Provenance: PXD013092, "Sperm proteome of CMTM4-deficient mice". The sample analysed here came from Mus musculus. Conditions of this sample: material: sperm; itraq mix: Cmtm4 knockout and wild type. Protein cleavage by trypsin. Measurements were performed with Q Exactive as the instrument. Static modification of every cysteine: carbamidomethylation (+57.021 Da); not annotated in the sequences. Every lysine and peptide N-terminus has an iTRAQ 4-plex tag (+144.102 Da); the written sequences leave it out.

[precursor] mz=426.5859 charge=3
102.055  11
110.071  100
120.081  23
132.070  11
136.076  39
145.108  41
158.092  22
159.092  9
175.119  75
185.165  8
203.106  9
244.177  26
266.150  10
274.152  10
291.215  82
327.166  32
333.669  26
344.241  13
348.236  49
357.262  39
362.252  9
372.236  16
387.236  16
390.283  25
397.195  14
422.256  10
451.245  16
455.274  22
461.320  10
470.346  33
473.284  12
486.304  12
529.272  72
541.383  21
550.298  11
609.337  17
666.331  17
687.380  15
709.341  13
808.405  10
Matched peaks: imm H (110.071); tag ion (145.108); y1-NH3 (158.092); y1 (175.119); b1 (244.177); y6++ (333.669); b2 (357.262); b3 (470.346); y5 (529.272); b4 (541.383); y6 (666.331); y8 (808.405)
Plausible peptides:
#1 VLIAAHGN(-17.03)SLR | fair, 70%
#2 something else | speculative, 30%